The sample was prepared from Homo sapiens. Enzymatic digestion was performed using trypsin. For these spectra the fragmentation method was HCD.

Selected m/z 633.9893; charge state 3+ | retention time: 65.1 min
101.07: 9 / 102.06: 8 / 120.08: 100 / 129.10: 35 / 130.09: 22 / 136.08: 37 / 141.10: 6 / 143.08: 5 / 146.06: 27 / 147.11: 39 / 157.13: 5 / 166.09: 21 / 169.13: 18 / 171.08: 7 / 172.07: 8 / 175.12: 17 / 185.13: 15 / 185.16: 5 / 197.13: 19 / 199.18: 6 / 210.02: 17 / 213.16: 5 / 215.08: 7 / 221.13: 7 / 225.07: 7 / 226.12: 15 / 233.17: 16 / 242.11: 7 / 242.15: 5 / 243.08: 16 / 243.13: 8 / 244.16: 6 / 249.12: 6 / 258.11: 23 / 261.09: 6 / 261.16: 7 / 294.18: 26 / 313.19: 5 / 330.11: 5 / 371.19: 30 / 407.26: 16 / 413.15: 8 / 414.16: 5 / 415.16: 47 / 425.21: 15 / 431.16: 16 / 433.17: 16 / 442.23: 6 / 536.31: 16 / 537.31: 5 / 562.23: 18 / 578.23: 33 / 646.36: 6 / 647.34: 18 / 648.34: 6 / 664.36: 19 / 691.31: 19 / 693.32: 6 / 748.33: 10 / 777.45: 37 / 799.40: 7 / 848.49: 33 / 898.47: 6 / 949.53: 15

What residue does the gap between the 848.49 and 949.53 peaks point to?
Gap of 101.04 observed, consistent with residue mass 101.05 for threonine (T).

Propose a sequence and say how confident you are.
(ac)-M(ox)AATFIGNSTAIQELFK [near certain]

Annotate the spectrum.
immonium Q: 101.07
immonium E: 102.06
immonium F: 120.08
y1-H2O: 129.10
y1-NH3: 130.09
int AA: 143.08
y1: 147.11
int AI-CO: 157.13
int GN: 172.07
int AI: 185.13
int TF-CO: 221.13
int FI-CO: 233.17
int IQ: 242.15
b2-H2O: 243.08
int EL: 243.13
int TF: 249.12
int QE: 258.11
b2: 261.09
int FI: 261.16
y2: 294.18
int AIQ: 313.19
int IQE: 371.19
y3: 407.26
b4-H2O: 415.16
b4: 433.17
int AIQE: 442.23
y4: 536.31
b5-H2O: 562.23
y5-H2O: 646.36
y5-NH3: 647.34
y5: 664.36
b6: 693.32
y6: 777.45
y7: 848.49
y8: 949.53